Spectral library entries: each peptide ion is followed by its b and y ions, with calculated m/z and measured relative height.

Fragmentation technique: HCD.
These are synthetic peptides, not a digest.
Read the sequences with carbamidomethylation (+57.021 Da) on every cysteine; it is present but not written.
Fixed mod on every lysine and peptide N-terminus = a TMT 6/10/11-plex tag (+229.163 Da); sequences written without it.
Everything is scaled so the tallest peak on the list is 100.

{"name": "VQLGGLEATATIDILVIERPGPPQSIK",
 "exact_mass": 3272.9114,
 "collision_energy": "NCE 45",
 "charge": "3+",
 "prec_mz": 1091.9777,
 "peaks": [[329.239,89,"b1+"],[376.276,68,"y1+"],[449.782,6,"y6++"],[457.297,100,"b2+"],[489.360,27,"y2+"],[570.381,27,"b3+"],[576.392,17,"y3+"],[627.403,28,"b4+"],[669.391,4,"y10++"],[684.424,71,"b5+"],[704.450,4,"y4+"],[797.508,41,"b6+"],[801.503,17,"y5+"],[888.551,6,"y14++"],[898.556,40,"y6+"],[926.551,46,"b7+"],[955.577,10,"y7+"],[997.588,28,"b8+"],[1052.630,40,"y8+"],[1098.636,15,"b9+"],[1169.673,7,"b10+"],[1208.731,9,"y9+"],[1270.720,7,"b11+"],[1337.774,6,"y10+"],[1450.858,10,"y11+"],[1498.831,6,"b13+"],[1549.926,6,"y12+"],[1663.010,5,"y13+"]]}

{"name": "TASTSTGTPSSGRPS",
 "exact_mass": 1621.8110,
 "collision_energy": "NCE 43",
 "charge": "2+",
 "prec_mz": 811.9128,
 "peaks": [[203.103,100,"y2+"],[331.218,95,"b1+"],[359.204,6,"y3+"],[402.255,52,"b2+"],[416.225,10,"y4+"],[489.287,36,"b3+"],[503.257,9,"y5+"],[590.335,21,"b4+"],[677.367,20,"b5+"],[687.342,27,"y7+"],[710.865,11,"b13++"],[759.391,5,"b14++"],[778.414,13,"b6+"],[788.390,4,"y8+"],[835.436,27,"b7+"],[845.411,11,"y9+"],[936.484,26,"b8+"],[946.459,8,"y10+"],[1033.491,10,"y11+"],[1120.568,3,"b10+"],[1134.539,8,"y12+"],[1207.600,1,"b11+"],[1221.571,12,"y13+"],[1264.622,2,"b12+"],[1292.608,11,"y14+"]]}

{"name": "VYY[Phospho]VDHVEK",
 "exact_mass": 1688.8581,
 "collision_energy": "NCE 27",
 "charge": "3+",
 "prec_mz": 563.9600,
 "peaks": [[329.239,4,"b1+"],[371.226,41,"y4++"],[376.276,19,"y1+"],[428.740,5,"y5++"],[492.302,2,"b2+"],[505.318,83,"y2+"],[543.747,100,"b6++"],[593.281,44,"b7++"],[604.387,46,"y3+"],[657.802,13,"b8++"],[681.321,5,"y8++"],[735.332,4,"b3+"],[741.446,3,"y4+"],[834.400,6,"b4+"],[949.427,29,"b5+"]]}

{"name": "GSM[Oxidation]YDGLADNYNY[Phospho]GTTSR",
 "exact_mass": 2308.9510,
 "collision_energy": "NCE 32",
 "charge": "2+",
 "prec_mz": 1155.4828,
 "peaks": [[175.119,28,"y1+"],[262.151,19,"y2+"],[287.192,22,"b1+"],[363.199,10,"y3+"],[374.224,22,"b2+"],[464.246,6,"y4+"],[521.268,40,"y5+"],[684.322,14,"b4+"],[764.297,10,"y6+"],[799.349,91,"b5+"],[856.371,8,"b6+"],[878.340,15,"y7+"],[969.455,17,"b7+"],[1040.492,14,"b8+"],[1041.404,15,"y8+"],[1270.474,20,"y10+"],[1341.511,23,"y11+"],[1432.625,12,"b11+"],[1511.616,100,"y13+"],[1546.668,8,"b12+"],[1626.643,7,"y14+"],[1789.707,9,"y15+"],[1846.719,5,"b14+"]]}